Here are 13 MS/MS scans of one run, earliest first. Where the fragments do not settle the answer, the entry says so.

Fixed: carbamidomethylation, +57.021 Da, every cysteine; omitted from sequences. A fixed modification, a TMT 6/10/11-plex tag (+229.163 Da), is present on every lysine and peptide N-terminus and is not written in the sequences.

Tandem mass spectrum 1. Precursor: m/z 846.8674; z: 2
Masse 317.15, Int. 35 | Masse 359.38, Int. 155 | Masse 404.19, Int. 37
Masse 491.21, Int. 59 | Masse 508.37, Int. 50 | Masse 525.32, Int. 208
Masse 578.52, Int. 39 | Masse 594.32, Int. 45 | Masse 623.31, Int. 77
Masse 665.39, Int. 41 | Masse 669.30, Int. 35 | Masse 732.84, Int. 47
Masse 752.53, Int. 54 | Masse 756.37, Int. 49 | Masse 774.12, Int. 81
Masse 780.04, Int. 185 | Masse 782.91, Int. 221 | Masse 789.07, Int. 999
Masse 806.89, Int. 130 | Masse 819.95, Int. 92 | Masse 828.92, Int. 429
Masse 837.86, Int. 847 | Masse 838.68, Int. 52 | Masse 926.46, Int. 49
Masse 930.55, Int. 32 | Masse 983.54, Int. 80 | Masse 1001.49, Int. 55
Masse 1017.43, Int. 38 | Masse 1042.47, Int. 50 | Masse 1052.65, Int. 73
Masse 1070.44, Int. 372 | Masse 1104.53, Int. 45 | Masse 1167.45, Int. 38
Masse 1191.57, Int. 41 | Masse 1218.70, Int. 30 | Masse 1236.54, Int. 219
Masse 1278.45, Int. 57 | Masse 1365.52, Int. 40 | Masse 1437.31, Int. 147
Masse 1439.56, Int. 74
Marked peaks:
359.38: y3 +PSR
623.31: y5 +PS[+79.9663]
317.15: b1 +S
404.19: b2 +S
491.21: b3 +S
578.52: b4 +S
665.39: b5 +S
752.53: b6 +S
926.46: b8 +SS
983.54: b9 +G
1070.44: b10 +S
1167.45: b11 +P
508.37: y4-H2O
525.32: y5-H3PO4
669.30: y7-H3PO4
756.37: y8-H3PO4
930.55: y10-H3PO4
1017.43: y11-H3PO4
1104.53: y12-H3PO4
1191.57: y13-H3PO4
1278.45: y14-H3PO4
1052.65: b10-H2O
1236.54: b12-H3PO4
1042.47: a10
837.86: precursor-H2O^2+
Leading candidate: SSSSSSSSGSPS[+79.9663]PSR (confidence 0.95)
Matched intensity: 51%
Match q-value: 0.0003

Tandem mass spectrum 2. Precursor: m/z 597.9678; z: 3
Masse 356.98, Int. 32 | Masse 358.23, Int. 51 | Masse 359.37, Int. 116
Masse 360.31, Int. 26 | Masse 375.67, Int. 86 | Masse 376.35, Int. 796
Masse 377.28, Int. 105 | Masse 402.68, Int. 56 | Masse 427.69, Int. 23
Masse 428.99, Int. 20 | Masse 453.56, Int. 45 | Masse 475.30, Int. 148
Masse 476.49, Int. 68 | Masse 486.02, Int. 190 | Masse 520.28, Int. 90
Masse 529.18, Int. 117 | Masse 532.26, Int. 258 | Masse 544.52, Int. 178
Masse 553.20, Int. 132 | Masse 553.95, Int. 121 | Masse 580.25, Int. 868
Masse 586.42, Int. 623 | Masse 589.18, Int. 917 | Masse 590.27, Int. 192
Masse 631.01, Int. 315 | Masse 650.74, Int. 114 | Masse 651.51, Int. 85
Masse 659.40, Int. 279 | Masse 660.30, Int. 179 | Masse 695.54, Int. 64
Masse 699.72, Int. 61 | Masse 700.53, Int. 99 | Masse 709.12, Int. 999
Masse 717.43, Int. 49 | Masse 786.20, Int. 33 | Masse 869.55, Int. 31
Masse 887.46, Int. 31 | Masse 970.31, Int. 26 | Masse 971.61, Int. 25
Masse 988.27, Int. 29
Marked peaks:
376.35: y1 +K
475.30: y2 +V
532.26: y3 +G
589.18: y4 +G
717.43: y5 +Q
402.68: y6^2+ +S
786.20: b5
988.27: b7 +TT
631.01: b10^2+ +SQG
659.40: b11^2+ +G
709.12: b12^2+ +V
970.31: b7-H2O
529.18: b8-H2O^2+
553.20: b9-H3PO4^2+
699.72: b12-H2O^2+
377.28: y1 iso1
590.27: y4 iso1
Leading candidate: QS[+79.9663]SSSTTSQGGVK (confidence 0.45); or QSS[+79.9663]SSTTSQGGVK (confidence 0.35); or QSSS[+79.9663]STTSQGGVK (confidence 0.10); or QSSSS[+79.9663]TTSQGGVK (confidence 0.05)

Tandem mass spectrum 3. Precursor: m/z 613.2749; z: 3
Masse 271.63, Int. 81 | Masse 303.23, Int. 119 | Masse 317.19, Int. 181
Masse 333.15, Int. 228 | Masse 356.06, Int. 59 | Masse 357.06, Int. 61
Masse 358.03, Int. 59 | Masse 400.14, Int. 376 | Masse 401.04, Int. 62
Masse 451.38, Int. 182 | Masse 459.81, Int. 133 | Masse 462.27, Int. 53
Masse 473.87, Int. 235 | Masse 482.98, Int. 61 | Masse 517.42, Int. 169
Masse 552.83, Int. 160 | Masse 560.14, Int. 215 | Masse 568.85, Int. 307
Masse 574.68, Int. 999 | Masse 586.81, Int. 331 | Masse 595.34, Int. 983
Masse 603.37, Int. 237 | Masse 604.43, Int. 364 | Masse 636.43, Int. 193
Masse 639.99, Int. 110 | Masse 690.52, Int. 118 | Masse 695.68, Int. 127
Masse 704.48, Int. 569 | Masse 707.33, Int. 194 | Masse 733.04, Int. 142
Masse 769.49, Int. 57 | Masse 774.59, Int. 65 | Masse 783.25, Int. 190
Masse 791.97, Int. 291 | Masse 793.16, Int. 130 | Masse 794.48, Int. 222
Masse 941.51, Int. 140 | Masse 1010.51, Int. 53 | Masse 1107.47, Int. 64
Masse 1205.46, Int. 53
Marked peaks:
333.15: y3 +GTR
462.27: y4 +E
636.43: y6 +SS
707.33: y7 +A
794.48: y8 +S
941.51: y9 +F
1205.46: y11 +PS[+79.9663]
603.37: y11^2+
317.19: b3^2+ +RSC
1010.51: y10-H3PO4
1107.47: y11-H3PO4
400.14: b5-H3PO4^2+
473.87: b6-H3PO4^2+
517.42: b7-H3PO4^2+
552.83: b8-H3PO4^2+
639.99: b10-H3PO4^2+
704.48: b11-H3PO4^2+
733.04: b12-H3PO4^2+
783.25: b13-H3PO4^2+
Leading candidate: RSCPS[+79.9663]FSASSEGTR (confidence 0.98)
Matched intensity: 43%
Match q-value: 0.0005

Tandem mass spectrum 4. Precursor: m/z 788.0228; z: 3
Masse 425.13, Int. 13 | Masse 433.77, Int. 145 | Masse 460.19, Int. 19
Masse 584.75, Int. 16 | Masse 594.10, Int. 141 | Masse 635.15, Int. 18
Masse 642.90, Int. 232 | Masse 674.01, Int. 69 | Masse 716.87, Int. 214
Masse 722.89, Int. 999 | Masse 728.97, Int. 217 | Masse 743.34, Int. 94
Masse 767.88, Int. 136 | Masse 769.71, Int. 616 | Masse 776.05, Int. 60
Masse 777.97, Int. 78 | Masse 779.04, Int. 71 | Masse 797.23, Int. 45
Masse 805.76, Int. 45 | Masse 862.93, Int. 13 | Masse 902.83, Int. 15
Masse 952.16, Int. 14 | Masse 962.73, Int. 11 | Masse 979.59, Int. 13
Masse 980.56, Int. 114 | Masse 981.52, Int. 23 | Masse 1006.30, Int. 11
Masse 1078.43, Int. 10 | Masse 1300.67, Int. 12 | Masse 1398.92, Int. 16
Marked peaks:
769.71: y6
433.77: y7^2+ +P
642.90: y11^2+
1078.43: b10
797.23: b15^2+
980.56: b10-H3PO4
594.10: y10^2+ or y11-H3PO4^2+
981.52: b10-H3PO4 iso1
Leading candidate: VAAAAGSGPS[+79.9663]PPGS[+79.9663]PGHDRER (confidence 0.65); or VAAAAGS[+79.9663]GPSPPGS[+79.9663]PGHDRER (confidence 0.20)

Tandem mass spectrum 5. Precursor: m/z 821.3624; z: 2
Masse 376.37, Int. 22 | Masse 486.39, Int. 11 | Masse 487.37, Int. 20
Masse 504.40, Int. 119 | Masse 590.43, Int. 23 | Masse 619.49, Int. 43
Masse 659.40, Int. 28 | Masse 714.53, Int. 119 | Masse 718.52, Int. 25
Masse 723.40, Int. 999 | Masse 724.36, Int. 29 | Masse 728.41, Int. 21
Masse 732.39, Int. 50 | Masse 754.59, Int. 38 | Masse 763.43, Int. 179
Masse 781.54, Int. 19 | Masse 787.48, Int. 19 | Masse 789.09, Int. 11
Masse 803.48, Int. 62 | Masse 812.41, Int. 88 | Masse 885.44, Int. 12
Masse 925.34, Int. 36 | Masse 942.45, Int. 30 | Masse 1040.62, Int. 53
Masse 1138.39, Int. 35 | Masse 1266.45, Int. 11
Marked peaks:
376.37: y1 +K
504.40: y2 +Q
619.49: y3 +D
718.52: y4 +V
590.43: b4
1138.39: b8
1266.45: b9 +Q
486.39: y2-H2O
487.37: y2-NH3
787.48: y5-H3PO4
659.40: b5-H3PO4
925.34: b7-H3PO4
1040.62: b8-H3PO4
812.41: precursor-H2O^2+
Leading candidate: SGSES[+79.9663]S[+79.9663]VDQK (confidence 0.90)
Matched intensity: 25%
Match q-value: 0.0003

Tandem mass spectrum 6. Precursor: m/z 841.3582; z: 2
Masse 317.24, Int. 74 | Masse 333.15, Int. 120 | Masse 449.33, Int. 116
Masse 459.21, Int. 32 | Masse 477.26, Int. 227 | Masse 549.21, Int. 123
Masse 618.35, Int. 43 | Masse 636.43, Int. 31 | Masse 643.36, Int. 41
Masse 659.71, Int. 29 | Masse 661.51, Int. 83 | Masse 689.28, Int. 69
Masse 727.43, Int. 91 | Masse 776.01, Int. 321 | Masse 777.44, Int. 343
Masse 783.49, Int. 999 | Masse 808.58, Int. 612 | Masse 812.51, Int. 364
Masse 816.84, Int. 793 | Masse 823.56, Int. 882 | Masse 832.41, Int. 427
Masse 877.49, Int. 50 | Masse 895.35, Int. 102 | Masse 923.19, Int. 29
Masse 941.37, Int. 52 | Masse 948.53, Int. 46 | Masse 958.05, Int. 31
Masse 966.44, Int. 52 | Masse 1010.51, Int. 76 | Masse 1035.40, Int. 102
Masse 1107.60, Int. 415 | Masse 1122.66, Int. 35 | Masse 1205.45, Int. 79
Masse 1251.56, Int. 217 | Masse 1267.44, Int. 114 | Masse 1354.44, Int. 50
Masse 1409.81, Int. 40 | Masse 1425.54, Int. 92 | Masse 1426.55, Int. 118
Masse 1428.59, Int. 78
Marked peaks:
333.15: y3 +GTR
549.21: y5 +SE
1205.45: y11
317.24: b1 +S
477.26: b2 +C
661.51: b4 +PS
808.58: b5 +F
895.35: b6 +S
966.44: b7 +A
618.35: y6-H3PO4
689.28: y7-H3PO4
1010.51: y10-H3PO4
1107.60: y11-H3PO4
1267.44: y12-H3PO4
459.21: b2-H2O
643.36: b4-H2O
877.49: b6-H2O
948.53: b7-H2O
1035.40: b8-H3PO4
1122.66: b9-H3PO4
1251.56: b10-H3PO4
1409.81: b12-H3PO4
449.33: a2
832.41: precursor-H2O^2+
Leading candidate: SCPSFSAS[+79.9663]SEGTR (confidence 0.95)
Matched intensity: 43%

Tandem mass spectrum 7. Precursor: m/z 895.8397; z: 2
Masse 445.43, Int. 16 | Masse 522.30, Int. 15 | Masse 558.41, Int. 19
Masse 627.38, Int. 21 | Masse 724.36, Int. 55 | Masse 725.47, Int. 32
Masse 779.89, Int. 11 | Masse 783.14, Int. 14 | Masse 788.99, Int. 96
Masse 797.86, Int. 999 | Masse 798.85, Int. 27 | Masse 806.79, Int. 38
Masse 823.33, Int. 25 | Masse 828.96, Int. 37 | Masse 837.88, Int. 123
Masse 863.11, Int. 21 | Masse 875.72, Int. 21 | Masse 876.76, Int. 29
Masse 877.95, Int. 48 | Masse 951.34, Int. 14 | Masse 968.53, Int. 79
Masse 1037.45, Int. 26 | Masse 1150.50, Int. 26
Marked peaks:
823.33: y7
522.30: b2 +YE
724.36: b4 +SD
968.53: b6 +ED
445.43: y5-H3PO4
558.41: y6-H3PO4
1037.45: b7-H3PO4
1150.50: b8-H3PO4
Leading candidate: YESDEDS[+79.9663]LGSS[+79.9663]GR (confidence 0.45); or YESDEDS[+79.9663]LGS[+79.9663]SGR (confidence 0.40)

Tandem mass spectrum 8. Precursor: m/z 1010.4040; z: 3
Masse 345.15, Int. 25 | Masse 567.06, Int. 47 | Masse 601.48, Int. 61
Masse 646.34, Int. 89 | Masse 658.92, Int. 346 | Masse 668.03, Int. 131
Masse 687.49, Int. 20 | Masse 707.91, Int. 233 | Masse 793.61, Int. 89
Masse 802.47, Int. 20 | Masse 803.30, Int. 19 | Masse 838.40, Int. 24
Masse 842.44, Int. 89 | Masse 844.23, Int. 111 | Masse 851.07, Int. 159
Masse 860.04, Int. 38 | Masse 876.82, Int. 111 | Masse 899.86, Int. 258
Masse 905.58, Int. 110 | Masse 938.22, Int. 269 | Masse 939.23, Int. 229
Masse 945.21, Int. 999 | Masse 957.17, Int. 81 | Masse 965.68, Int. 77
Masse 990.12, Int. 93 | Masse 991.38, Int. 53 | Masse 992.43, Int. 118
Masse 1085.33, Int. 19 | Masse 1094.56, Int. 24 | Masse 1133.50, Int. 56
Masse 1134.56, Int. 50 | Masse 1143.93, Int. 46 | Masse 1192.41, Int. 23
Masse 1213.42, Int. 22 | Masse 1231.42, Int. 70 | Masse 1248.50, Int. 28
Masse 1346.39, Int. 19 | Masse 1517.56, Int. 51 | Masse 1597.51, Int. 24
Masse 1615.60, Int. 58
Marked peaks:
1231.42: y11
1346.39: y12 +D
1615.60: y15 +GPD
1192.41: y19^2+
345.15: b1 +D
646.34: b3 +WD
842.44: b10^2+
899.86: b11^2+ +D
876.82: b19^3+
1133.50: y11-H3PO4
1517.56: y15-H3PO4
1597.51: y15-H2O
1143.93: y19-H3PO4^2+
601.48: b6-H3PO4^2+
658.92: b7-H3PO4^2+
687.49: b8-H3PO4^2+
793.61: b10-H3PO4^2+
851.07: b11-H3PO4^2+
844.23: b19-H3PO4^3+
938.22: b21-H3PO4^3+
707.91: b7^2+ or b14-H2O^3+
Leading candidate: DWDKES[+79.9663]DGPDDSRPESASDS[+79.9663]DT (confidence 0.30); or DWDKES[+79.9663]DGPDDSRPESAS[+79.9663]DSDT (confidence 0.25); or DWDKES[+79.9663]DGPDDSRPESASDSDT[+79.9663] (confidence 0.25); or DWDKES[+79.9663]DGPDDSRPES[+79.9663]ASDSDT (confidence 0.10)

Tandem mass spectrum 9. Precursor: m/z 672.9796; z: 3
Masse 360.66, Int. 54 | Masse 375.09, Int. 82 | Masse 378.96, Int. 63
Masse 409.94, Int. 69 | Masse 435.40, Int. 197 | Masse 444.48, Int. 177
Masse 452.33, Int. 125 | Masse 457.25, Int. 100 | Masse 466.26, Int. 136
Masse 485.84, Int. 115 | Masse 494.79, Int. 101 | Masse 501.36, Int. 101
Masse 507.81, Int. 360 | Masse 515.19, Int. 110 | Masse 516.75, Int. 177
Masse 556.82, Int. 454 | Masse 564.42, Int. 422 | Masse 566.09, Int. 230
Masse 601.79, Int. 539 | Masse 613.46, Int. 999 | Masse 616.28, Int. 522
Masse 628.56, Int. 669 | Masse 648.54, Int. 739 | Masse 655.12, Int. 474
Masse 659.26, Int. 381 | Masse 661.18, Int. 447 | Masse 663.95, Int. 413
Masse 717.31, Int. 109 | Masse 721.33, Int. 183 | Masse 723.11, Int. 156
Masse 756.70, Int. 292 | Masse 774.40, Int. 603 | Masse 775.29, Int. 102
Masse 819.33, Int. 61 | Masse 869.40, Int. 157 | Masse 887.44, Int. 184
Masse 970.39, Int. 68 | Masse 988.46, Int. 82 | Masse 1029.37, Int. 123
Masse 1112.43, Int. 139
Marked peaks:
616.28: y5
717.31: y6 +T
774.40: y7 +G
887.44: y8 +I
444.48: y8^2+
988.46: y9 +T
494.79: y9^2+
819.33: b5
1029.37: b7 +PL
566.09: b8^2+ +T
501.36: y4-H2O
869.40: y8-H2O
970.39: y9-H2O
485.84: y9-H2O^2+
457.25: b3-H3PO4
721.33: b5-H3PO4
1112.43: b8-H2O
516.75: b8-H3PO4^2+
556.82: b8-H2O^2+
613.46: b9-H2O^2+
601.79: b10-H3PO4^2+
775.29: y7 iso1
Leading candidate: ASS[+79.9663]PS[+79.9663]PLTIGTPESQR (confidence 0.60); or AS[+79.9663]SPS[+79.9663]PLTIGTPESQR (confidence 0.20); or AS[+79.9663]S[+79.9663]PSPLTIGTPESQR (confidence 0.10)

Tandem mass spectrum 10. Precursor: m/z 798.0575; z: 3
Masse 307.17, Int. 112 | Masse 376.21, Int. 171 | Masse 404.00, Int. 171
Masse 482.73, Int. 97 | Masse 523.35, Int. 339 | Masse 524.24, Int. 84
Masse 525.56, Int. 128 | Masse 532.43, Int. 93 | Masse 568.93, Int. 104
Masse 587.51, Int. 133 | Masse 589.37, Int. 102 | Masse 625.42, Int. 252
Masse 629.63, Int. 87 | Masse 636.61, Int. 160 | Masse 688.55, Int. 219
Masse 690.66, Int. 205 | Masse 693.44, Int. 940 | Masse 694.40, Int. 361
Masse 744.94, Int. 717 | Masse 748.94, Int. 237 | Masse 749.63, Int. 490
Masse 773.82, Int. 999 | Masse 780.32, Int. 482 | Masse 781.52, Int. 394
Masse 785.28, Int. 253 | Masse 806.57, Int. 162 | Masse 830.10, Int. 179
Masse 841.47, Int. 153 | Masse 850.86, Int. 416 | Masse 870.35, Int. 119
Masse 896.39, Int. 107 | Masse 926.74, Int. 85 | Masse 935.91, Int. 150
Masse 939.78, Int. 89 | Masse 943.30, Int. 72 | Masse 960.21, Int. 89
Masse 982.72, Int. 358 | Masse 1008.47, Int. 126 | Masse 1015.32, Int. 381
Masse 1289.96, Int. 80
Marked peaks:
376.21: y1 +K
523.35: y2 +M[+15.9949]
693.44: y4 +GL
806.57: y5 +I
532.43: b4
589.37: b5 +G
870.35: b8 +GGS[+79.9663]
850.86: b19^2+
935.91: b21^2+ +GL
688.55: b17-H3PO4^2+
744.94: b18-H3PO4^2+
841.47: b19-H2O^2+
830.10: b20-H3PO4^2+
926.74: b21-H2O^2+
960.21: b22-H3PO4^2+
636.61: y3 or b14^2+
524.24: y2 iso1
694.40: y4 iso1
Leading candidate: SSGAGGGS[+79.9663]GSGGSGSGGLIGLM[+15.9949]K (confidence 0.30); or SSGAGGGSGSGGS[+79.9663]GSGGLIGLM[+15.9949]K (confidence 0.15); or SSGAGGGSGSGGSGS[+79.9663]GGLIGLM[+15.9949]K (confidence 0.15); or SSGAGGGSGS[+79.9663]GGSGSGGLIGLM[+15.9949]K (confidence 0.15); or something else (confidence 0.25)

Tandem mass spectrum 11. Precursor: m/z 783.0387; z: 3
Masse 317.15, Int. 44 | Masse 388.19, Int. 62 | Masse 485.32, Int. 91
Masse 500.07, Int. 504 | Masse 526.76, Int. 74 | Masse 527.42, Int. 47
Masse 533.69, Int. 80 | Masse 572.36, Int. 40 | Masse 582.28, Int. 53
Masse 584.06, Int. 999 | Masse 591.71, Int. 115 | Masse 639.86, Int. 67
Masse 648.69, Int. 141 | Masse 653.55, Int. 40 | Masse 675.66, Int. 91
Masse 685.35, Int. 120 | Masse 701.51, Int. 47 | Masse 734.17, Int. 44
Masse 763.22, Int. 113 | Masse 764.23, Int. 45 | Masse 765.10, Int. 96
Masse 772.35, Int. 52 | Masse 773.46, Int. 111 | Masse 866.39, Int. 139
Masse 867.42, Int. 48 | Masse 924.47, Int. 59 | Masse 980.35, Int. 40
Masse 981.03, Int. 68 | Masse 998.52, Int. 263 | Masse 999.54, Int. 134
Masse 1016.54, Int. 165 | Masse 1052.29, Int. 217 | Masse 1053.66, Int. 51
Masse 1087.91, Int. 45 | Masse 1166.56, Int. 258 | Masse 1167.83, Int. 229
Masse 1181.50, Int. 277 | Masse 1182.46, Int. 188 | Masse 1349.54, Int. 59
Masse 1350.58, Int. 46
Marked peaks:
317.15: y3 +AAR
388.19: y4 +A
572.36: y6 +AL
772.35: y8 +AE
998.52: y10 +PE
500.07: y10^2+
1166.56: y12 +PA
584.06: y12^2+
648.69: y13^2+ +E
866.39: b6
1052.29: b8 +GE
1181.50: b9 +E
1349.54: b11 +PA
675.66: b11^2+
924.47: y19-H3PO4^2+
485.32: b3-H3PO4
582.28: b4-H3PO4
867.42: b6 iso1
999.54: y10 iso1
1182.46: b9 iso1
1350.58: b11 iso1
Leading candidate: ATT[+79.9663]PADGEEPAPEAEALAAAR (confidence 0.85); or AT[+79.9663]TPADGEEPAPEAEALAAAR (confidence 0.15)
Matched intensity: 70%

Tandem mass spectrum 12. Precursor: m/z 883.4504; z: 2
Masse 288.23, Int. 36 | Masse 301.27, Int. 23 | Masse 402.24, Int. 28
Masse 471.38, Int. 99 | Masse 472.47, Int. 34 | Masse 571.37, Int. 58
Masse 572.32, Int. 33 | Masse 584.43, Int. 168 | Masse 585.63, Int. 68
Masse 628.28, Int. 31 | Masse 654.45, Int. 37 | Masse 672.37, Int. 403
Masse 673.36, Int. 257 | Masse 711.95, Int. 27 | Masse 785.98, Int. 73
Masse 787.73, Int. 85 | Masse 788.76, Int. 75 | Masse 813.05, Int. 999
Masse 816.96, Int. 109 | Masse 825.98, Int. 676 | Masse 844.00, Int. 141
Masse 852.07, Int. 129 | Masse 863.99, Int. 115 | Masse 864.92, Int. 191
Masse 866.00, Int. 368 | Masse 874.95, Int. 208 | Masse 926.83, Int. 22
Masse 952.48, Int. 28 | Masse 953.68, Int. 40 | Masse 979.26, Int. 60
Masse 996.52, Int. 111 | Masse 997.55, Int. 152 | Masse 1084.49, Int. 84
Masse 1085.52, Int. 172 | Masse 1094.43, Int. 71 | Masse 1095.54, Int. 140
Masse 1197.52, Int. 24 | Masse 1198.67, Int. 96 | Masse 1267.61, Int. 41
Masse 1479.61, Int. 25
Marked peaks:
288.23: y2 +LR
571.37: y5 +PGE
672.37: y6 +T
1084.49: y10
1197.52: y11 +L
301.27: b1 +A
402.24: b2 +T
866.00: b6
979.26: b7 +L
1094.43: b8 +D
471.38: b3-H3PO4
584.43: b4-H3PO4
996.52: b8-H3PO4
472.47: b3-H3PO4 iso1
Leading candidate: ATS[+79.9663]LPSLDTPGELR (confidence 0.95)
Matched intensity: 28%

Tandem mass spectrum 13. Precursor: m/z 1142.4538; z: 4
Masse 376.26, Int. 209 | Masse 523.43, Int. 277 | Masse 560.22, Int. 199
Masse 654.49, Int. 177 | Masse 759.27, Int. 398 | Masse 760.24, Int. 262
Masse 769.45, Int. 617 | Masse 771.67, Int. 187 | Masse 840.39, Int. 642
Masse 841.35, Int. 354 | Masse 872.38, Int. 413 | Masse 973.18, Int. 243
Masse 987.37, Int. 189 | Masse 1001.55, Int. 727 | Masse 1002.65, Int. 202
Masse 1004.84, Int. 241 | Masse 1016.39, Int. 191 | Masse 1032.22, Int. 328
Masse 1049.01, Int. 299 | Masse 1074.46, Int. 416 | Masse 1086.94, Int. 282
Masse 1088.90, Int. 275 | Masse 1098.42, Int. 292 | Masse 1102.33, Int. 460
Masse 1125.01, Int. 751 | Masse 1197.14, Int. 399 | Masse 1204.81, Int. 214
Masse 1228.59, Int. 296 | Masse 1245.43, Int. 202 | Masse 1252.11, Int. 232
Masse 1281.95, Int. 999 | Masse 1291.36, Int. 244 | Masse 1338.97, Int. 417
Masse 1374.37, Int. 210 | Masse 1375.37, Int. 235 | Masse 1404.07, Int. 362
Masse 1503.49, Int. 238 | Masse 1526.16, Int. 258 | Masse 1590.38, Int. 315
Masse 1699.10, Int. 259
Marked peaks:
376.26: y1 +K
523.43: y2 +M[+15.9949]
654.49: y3 +M
769.45: y4 +D
840.39: y5 +A
987.37: y6 +F
1074.46: y7 +S
1281.95: y19^2+
1338.97: y20^2+ +D
560.22: b3 +NSE
759.27: b5 +AQ
872.38: b6 +L
1001.55: b7 +E
1245.43: b9 +DE
1374.37: b10 +E
1503.49: b11 +E
1088.90: b17^2+
1098.42: b8-H2O
1228.59: b9-NH3
1252.11: b20-H3PO4^2+
1590.38: b25-H3PO4^2+
841.35: y5 iso1
1002.65: b7 iso1
Leading candidate: NSEAQLEDEEEEEEDGLS[+79.9663]EECEEEESESFADMM[+15.9949]K (confidence 0.55); or NSEAQLEDEEEEEEDGLSEECEEEES[+79.9663]ESFADMM[+15.9949]K (confidence 0.30); or something else (confidence 0.15)

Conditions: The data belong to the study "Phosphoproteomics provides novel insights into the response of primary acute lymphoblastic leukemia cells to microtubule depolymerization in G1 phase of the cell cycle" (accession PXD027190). Sample from Homo sapiens. The study asks which protein expression and phosphorylation changes follow microtubule depolymerization by vincristine in G1-phase primary acute lymphoblastic leukemia cells. Elutriated G1 cells were treated with vehicle or vincristine for 12 h, with or without palbociclib pretreatment to block death induction, in biological triplicate and measured by TMT-multiplexed phosphoproteomics and total proteomics. The proteins underwent trypsin digestion. Mass spectrometer: Orbitrap Fusion Lumos. Expect fragment mass errors of up to 0.5 m/z.